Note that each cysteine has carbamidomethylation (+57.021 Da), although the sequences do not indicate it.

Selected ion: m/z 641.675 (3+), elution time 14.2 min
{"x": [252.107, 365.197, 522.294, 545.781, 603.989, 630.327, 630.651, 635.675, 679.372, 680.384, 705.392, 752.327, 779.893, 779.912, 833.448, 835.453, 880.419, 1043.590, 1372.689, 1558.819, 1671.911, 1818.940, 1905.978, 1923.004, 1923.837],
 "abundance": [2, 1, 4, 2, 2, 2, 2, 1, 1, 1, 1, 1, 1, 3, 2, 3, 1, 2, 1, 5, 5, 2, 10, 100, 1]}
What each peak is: 252.107 [b2], 365.197 [b3], 522.294 [y10^2+], 545.781 [b10^2+], 635.675 [precursor-18^3+], 679.372 [y13^2+], 705.392 [y7], 752.327 [b7], 779.912 [y15^2+], 833.448 [y8], 880.419 [b8], 1043.590 [y10], 1372.689 [b13-18], 1558.819 [y15], 1671.911 [y16], 1923.004 [precursor]
Interpretation: NHISNGEKPLQATIAAMK
Chance of being right: 90%
Lower-ranked matches: none close
Mods: none
Molecular formula: C82H139N25O26S
Matched intensity: 85%
Bond coverage: 7 of 17
Protein: Transporter, hydrophobe/amphiphile efflux-1 (HAE1) family (Amuc_0220, B2UMB4)
Residues: 416-433
Observed mass: 1922.003 Da
Order taken from the database: N1-H2, S4-N5, G6-E7, P9-L10, A12-K18

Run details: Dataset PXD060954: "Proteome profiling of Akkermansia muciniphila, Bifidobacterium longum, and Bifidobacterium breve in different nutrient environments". Organism: Akkermansia muciniphila ATCC BAA-835. Conditions of this sample: strain: ATCC BAA-835; treatment: monoculture; medium: BHI base medium; material: cell pellet; time: 24 h. Digestion: trypsin. Which instrument? timsTOF Pro.